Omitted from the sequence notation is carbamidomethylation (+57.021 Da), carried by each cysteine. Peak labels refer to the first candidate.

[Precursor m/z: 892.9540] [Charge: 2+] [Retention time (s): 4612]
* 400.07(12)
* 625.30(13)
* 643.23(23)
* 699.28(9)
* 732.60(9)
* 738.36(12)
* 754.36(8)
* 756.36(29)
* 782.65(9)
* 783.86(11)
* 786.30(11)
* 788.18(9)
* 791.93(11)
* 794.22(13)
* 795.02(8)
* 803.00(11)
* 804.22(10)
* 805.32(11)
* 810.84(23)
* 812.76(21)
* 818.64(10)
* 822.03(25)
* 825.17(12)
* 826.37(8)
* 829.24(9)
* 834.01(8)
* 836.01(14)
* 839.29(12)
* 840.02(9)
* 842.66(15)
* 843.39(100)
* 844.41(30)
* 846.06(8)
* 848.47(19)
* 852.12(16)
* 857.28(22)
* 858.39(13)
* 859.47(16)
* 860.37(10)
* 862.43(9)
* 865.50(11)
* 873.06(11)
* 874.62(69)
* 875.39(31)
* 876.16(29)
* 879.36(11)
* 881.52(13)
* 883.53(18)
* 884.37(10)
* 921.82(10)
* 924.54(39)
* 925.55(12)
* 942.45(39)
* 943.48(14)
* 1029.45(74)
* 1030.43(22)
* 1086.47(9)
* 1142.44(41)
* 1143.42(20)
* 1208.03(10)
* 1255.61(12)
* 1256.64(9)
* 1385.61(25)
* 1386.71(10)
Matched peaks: y5 = 400.07; b6-H2O = 625.30; b6 = 643.23; y10 = 699.28; b7-H2O = 738.36; b7 = 756.36; y11 = 786.30; y12 or b8 = 843.39; b9-H2O = 924.54; b9-H2O isotope = 925.55; y13 or b9 = 942.45; y14 = 1029.45; y14 isotope = 1030.43; b11 = 1086.47; y15 = 1142.44; y15 isotope = 1143.42; y16 = 1255.61; y16 isotope = 1256.64; b16 = 1385.61; b16 isotope = 1386.71
Peptide matches:
1. SVDDLILSVGSGGGGAPAAAA | 90%
PTMs: none
Formula: C75H125N21O29
Monoisotopic mass: 1783.8952 Da
Order not shown by the fragments: S1-L5, S8-G10, G12-A16, P17-A21

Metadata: The peptides result from digestion with trypsin. Fragment ions were generated by CID. Expect fragment mass errors of up to 0.5 m/z.